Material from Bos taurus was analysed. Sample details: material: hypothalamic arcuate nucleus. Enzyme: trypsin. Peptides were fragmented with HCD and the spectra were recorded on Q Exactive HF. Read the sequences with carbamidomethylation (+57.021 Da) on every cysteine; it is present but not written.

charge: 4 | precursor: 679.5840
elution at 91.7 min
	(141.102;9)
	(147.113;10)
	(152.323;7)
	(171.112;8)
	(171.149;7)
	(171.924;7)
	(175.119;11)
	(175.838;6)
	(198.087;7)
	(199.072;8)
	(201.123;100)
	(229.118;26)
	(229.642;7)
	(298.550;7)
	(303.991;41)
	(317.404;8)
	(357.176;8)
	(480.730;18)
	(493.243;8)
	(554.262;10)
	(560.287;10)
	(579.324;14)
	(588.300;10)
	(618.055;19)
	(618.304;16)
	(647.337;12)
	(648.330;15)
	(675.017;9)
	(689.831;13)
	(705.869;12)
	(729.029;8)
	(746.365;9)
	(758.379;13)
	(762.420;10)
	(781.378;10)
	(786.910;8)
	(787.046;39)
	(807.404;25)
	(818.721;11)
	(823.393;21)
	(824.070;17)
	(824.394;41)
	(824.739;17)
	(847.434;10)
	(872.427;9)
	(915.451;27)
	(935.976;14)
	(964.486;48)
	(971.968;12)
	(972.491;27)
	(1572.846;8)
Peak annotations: 175.119 (y1 +R); 579.324 (y4 +QIY); 823.393 (y6 +ED); 480.730 (y7++ +H); 554.262 (y8++ +F); 915.451 (y15++); 648.330 (y16+++ +L); 729.029 (y18+++ +NQ); 787.046 (y20+++ +SS); 229.118 (b2 +DL); 357.176 (b3 +Q); 201.123 (a2)
Top hit: DLQSSNQLSNHIASLFHEDQIYR, 99%
PTMs: none | Molecular formula: C117H179N35O40 | Theoretical neutral mass: 2714.3049 Da | Precursor mass error: +0.7 ppm | Explained intensity: 36% | Observed mass: 2714.307 Da | Residues the ladder does not order: D1-L2, N6-Q7, S9-L15, E18-D19, Q20-Y22